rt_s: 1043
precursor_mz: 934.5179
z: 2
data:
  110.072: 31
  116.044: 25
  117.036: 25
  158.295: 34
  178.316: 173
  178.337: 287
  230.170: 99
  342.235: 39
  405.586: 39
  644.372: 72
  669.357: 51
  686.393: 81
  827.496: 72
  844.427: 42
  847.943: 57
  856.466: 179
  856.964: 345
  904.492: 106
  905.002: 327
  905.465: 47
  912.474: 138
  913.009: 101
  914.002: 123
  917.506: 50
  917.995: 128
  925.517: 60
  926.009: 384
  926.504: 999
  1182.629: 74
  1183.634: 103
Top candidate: [TMT6plex]-YHRPEETHK[TMT6plex]GR (90%)
Chemical formula: C76[13C]8H132N24[15N]2O22
Calculated mass: 1867.0219 Da
Precursor mass error: -0.3 ppm
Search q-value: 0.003
From protein: Cell division cycle and apoptosis regulator protein 1 (CCAR1, Q8IX12)
Location: 550-560
Taxon: Homo sapiens
Stretches of unproven order: Y1-R3, P4-E5, T7-R11
Matched peaks:
110.072: imm. H
230.170: whole tag
669.357: b3-NH3+
686.393: b3+
827.496: y5+
912.474: b5+
925.517: precursor-H2O++
926.009: precursor-NH3++
1182.629: y8+
1183.634: y8+ iso1

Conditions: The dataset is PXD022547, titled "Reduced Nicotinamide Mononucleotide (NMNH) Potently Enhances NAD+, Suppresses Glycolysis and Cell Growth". The analysed material came from Homo sapiens. Proteins were proteolysed with trypsin. Instrument and fragmentation method: Orbitrap Fusion Lumos, HCD.